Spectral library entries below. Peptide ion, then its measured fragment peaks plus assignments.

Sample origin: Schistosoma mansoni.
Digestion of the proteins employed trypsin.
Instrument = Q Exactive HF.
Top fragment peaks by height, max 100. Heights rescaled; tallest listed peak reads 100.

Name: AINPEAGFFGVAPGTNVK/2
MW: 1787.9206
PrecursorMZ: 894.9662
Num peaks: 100
129.101 3 y1-H2O
130.086 2 y1-NH3
136.075 3
147.112 5 y1
157.133 12 a2
185.128 9 b2
187.071 2
195.076 2
198.427 7
199.107 7 internal PE-CO
212.102 6 internal NP
218.149 3
227.102 16 internal PE
228.134 1 internal IN
235.108 1
238.117 1 internal PGT-H2O
245.077 2
245.095 3
256.129 2 internal PGT
258.145 2
263.102 2
284.123 8
298.139 12 internal PEA
299.171 6 b3
301.151 2
316.114 1
324.119 2
326.170 2
341.145 6 internal NPE
355.161 2
355.196 4
360.224 3 y3
370.172 5 internal PGTN
383.191 2
392.904 1
392.938 2
395.154 2
399.343 4
399.372 2
406.211 2
412.182 2
441.245 4
449.166 2
452.177 3
452.211 2
465.190 2
466.228 2
469.239 11 internal PGTNV
474.235 5
483.256 2
493.243 5
502.230 4 internal PEAGF
508.243 2 b5-NH3
518.294 6 y5
519.233 4
530.226 2
540.279 3
544.226 1
579.284 3
581.291 3
588.290 2
595.346 2
596.303 2 b6
597.335 7 y6-H2O
598.322 2 y6-NH3
599.248 1
615.346 100 y6
649.296 1 internal PEAGFF
668.373 3 y7-H2O
669.365 2
686.382 42 y7
687.320 2
768.306 2
785.454 2 y8
800.397 2 b8
805.391 3
805.481 15
830.935 2
842.470 26 y9
876.422 8
934.521 3
984.373 16
989.538 34 y10
1039.464 2
1053.586 3
1097.453 9
1130.646 34
1136.613 11 y11
1167.957 2
1193.630 32 y12
1213.474 3
1213.663 4
1264.665 23 y13
1277.677 3
1393.706 3 y14
1490.760 18 y15
1597.164 2
1597.354 9
1597.626 4
1598.088 2
Confidence: 99%

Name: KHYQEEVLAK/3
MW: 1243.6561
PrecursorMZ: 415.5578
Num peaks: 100
86.096 95 imm. L/I
88.040 3
88.972 5
91.054 4
99.747 4
101.071 15 imm. Q
102.055 45 imm. E
106.370 3
110.071 51 imm. H
112.603 3
112.607 3
116.945 3
120.081 3
128.119 3
128.798 3
129.102 100 y1-H2O
130.086 58 y1-NH3
136.075 85 imm. Y
141.102 5
143.118 37
147.043 4
147.113 82 y1
156.076 3
157.133 8
166.061 5
167.092 8
169.097 4
171.112 3
173.128 6
175.119 21
181.097 8
183.113 5
185.164 9 internal VL-CO
187.144 5
198.200 29
200.139 6 y2-H2O
200.187 3
200.817 3
201.123 16 y2-NH3
201.896 3
213.160 10 internal VL
215.294 3
218.149 95 y2
219.851 3
222.173 3
229.117 3 internal EV
231.124 36
240.009 3
241.081 13
242.186 17
249.134 42 b2-NH3
265.147 4
266.161 18 b2
269.161 4
270.178 4
273.133 4 internal HY-CO
285.135 4
301.130 16 internal HY
312.152 3
318.156 5
321.155 4
323.146 5
324.191 6 internal EVL-H2O
329.125 6
331.233 47 y3
340.149 4 internal EEV-H2O
342.202 4 internal EVL
344.975 29
358.160 4 internal EEV
377.193 7
399.152 4
399.181 5 b6-H2O++
403.619 4
411.214 5 b3-H2O
412.197 9 b3-NH3
429.225 15 b3
430.302 23 y4
440.156 4
479.236 20
502.269 4
512.255 8
529.346 7
540.255 6 b4-NH3
541.337 13 y5-H2O
559.343 15 y5
560.313 37
561.264 23
569.315 5
595.399 5
686.322 8 b5
688.388 6 y6
717.351 31
798.344 7 b6-NH3
799.425 6 y7-NH3
815.363 12 b6
848.409 6
897.413 7 b7-NH3
914.437 10 b7
975.686 6
1129.169 7
Confidence: 99%

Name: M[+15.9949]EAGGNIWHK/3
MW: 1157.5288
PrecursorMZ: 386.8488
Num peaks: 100
80.526 2
80.531 4
82.416 2
84.045 24 imm. E-H2O
84.081 34 imm. K-NH3
86.097 100 imm. L/I
87.055 13 imm. N
88.039 5
99.731 2
101.071 3
102.055 10 imm. E
110.071 27 imm. H
115.050 2
120.081 6
127.050 3
129.102 23 y1-H2O
130.065 2
130.086 12 y1-NH3
136.075 7
139.050 2
147.112 19 y1
155.081 2
159.092 14 imm. W
166.060 2
167.081 3
170.548 2
172.071 4
173.092 2
175.118 10
181.060 2
183.076 3
183.112 4
185.055 2
185.092 6
195.077 2
197.128 2
200.158 2
211.071 2
213.087 2 b2-CH4SO
224.118 2
226.117 2
229.092 5 internal GGN
244.165 3
246.155 6
249.089 2 a2
256.128 2
257.123 5
259.075 5 b2-H2O
266.161 12 y2-H2O
268.092 2
268.201 2
277.085 5 b2
284.123 4 b3-CH4SO
284.171 18 y2
288.202 5
294.180 2
296.151 2
307.118 9
311.145 9
324.145 34
325.113 5
330.658 3
341.145 5 b4-CH4SO
348.121 2 b3
359.239 6
398.167 8 b5-CH4SO
399.745 4
399.780 3
403.230 2
406.213 2 y7++
411.161 2
417.245 5
425.234 2
430.239 2
432.219 2
437.230 2 internal IWH
439.155 10
453.224 6 y3-NH3
470.249 37 y3
480.233 2
482.260 4
495.292 2
496.299 6
512.208 12 b6-CH4SO
522.242 2
530.328 3
538.324 2
545.304 7
563.262 7
575.308 2
583.333 14 y4
587.266 2
660.327 17
665.117 2
697.382 2 y5
698.404 2
720.763 2
745.460 3
903.476 5
1145.667 2
Confidence: 99%

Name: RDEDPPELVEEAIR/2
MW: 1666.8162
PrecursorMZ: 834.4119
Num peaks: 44
120.080 2
128.117 1
129.102 3
136.075 3
143.117 2
174.810 1
175.118 6 y1
183.149 2
200.182 1
204.134 4
243.109 2
255.146 1
265.117 1
272.135 2 b2
300.155 5
303.366 2
316.052 1
317.218 5
355.639 1
359.239 2 y3
371.192 5
393.248 1
393.286 4
393.323 4
393.348 2
401.177 3 b3
444.219 3
464.288 3
488.278 1 y4
499.178 6 b4-NH3
516.204 69 b4
518.259 2
535.327 1
582.286 1
599.312 2 y5-H2O
610.293 4
709.357 2
719.349 7
816.366 2
919.500 12
952.444 1
1152.623 100 y10
1573.297 13
3143.960 12
Confidence: 99%